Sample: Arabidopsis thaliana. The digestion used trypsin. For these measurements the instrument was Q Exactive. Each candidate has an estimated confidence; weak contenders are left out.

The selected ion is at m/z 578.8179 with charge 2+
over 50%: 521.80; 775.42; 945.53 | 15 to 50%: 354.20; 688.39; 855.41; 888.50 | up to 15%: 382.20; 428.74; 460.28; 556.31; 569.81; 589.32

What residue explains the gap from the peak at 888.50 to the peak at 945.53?
The residue mass of glycine (G) is 57.02, which matches the gap of 57.03.

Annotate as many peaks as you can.
460.28 [y4], 589.32 [y5 +E], 688.39 [y6 +V], 775.42 [y7 +S], 888.50 [y8 +L], 945.53 [y9 +G], 521.80 [y10++ +P], 569.81 [p-H2O++]

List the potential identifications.
GGPGLSVEALEK, 99%